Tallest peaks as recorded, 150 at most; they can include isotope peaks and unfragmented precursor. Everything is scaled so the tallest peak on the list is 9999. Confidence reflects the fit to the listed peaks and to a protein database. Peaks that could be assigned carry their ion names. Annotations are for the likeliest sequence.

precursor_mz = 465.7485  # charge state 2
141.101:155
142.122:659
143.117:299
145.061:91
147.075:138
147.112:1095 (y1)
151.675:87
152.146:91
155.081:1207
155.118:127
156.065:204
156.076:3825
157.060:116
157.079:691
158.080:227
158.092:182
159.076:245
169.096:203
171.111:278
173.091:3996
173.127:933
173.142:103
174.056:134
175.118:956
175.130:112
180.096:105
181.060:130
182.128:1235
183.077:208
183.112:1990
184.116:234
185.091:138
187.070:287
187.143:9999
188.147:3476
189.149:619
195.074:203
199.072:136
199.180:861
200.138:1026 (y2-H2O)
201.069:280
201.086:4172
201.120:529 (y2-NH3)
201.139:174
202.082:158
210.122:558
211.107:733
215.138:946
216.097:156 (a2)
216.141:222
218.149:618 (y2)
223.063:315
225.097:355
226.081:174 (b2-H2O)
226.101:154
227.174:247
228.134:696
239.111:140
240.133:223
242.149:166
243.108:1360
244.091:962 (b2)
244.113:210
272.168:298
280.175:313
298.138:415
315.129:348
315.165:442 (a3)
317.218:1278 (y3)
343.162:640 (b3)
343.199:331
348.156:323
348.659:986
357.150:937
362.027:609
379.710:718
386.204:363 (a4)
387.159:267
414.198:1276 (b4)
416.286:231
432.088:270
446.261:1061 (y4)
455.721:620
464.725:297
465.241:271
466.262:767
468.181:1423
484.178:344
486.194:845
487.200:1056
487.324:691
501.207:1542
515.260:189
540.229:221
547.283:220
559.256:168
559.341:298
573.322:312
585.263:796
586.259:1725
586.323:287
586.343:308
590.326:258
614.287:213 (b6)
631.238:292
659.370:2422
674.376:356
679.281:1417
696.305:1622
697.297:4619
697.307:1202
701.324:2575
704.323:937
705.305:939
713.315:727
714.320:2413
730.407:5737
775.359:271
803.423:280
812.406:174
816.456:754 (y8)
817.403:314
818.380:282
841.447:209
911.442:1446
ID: NEVAAEVAK
Conf.: 90%
Modifications: none
Elemental formula: C39H67N11O15
Calculated mass: 929.4818 Da
Explained intensity: 10%
Bond coverage: 8 of 8
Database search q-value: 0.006
Order taken from the database: none
Looks chimeric with: AEAGDAVVAK [z=2] - b2 201.09, y4 416.29, y5 487.32, y7 659.37, y8 730.41

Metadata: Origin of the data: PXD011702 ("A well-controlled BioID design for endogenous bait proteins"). In terms of species, the sample is from Homo sapiens. Sample conditions: strain: HCT116; material: cells; treatment: doxorubicin and biotin; dose: doxorubicin 1 µM; biotin 50 µM; time: 24 h; medium: McCoy's 5A with dialyzed FBS; extract: streptavidin enrichment of biotinylated proteins. Proteolytic enzyme: trypsin. Which instrument? Q Exactive. Where isotope peaks gave a fragment's charge, it was converted to its singly charged m/z.